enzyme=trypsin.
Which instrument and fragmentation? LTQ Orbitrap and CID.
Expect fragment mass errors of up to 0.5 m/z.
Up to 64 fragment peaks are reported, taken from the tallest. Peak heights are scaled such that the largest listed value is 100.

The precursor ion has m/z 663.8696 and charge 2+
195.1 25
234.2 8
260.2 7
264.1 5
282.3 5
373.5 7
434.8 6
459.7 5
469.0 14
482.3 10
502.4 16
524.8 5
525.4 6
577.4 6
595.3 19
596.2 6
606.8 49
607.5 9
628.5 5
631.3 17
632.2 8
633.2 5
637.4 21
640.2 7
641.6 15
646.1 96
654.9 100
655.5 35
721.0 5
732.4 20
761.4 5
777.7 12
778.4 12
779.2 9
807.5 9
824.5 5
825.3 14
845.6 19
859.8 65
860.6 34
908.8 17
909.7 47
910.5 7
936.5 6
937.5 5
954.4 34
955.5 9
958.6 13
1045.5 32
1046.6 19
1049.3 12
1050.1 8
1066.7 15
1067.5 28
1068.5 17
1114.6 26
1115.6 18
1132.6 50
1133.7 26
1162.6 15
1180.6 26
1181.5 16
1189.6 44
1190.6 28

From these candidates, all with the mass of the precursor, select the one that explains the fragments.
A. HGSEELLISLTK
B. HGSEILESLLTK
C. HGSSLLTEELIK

C, that is, HGSSLLTEELIK. b and y ions matched in the spectrum: 7 for A, 8 for B and 18 for C.

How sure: 99%
Marked peaks:
y(2): 260.2
y(4): 502.4
y(5): 631.3
y(6): 732.4
y(7): 845.6
y(8): 958.6
y(9): 1045.5
y(10): 1132.6
y(11): 1189.6
b(2): 195.1
b(3): 282.3
b(5): 482.3
b(6): 595.3
b(8): 825.3
b(9): 954.4
b(10): 1067.5
b(11): 1180.6
y(10)-H2O: 1114.6
b(3)-H2O: 264.1
b(6)-H2O: 577.4
b(9)-H2O: 936.5
b(11)-H2O: 1162.6
precursor-H2O++: 654.9
b(6) M+1: 596.2
y(5) M+1: 632.2
b(9) M+1: 955.5
y(9) M+1: 1046.6
b(10) M+1: 1068.5
y(10) M+1: 1133.7
b(11) M+1: 1181.5
y(11) M+1: 1190.6